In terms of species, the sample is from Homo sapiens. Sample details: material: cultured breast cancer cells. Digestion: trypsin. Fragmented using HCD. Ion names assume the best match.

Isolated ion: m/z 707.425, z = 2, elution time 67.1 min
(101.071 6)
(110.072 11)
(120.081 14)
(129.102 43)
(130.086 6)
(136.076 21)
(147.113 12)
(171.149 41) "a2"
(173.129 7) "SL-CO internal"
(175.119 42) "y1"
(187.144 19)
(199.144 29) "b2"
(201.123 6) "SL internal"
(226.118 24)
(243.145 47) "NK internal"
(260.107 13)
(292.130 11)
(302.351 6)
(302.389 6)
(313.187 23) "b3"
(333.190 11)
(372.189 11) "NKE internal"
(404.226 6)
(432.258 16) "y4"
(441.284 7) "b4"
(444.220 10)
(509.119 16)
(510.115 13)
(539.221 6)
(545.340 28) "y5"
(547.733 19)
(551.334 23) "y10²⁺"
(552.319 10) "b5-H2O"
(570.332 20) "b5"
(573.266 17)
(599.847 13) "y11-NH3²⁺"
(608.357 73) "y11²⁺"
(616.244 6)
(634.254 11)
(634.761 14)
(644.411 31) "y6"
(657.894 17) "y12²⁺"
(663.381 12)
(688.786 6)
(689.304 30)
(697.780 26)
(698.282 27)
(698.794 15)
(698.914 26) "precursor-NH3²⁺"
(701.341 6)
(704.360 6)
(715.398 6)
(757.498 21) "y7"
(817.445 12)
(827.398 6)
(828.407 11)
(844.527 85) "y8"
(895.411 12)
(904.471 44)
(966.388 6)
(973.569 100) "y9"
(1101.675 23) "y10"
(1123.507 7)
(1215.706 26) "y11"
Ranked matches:
* VVNKESLVISGLR: very high, 99%
Mods: none | Formula: C62H112N18O19 | Calculated mass: 1412.8351 Da | Intensity explained: 57% | Source protein: Insulin receptor (INSR, P06213) | Species: Homo sapiens | Precursor neutral mass: 1412.835 Da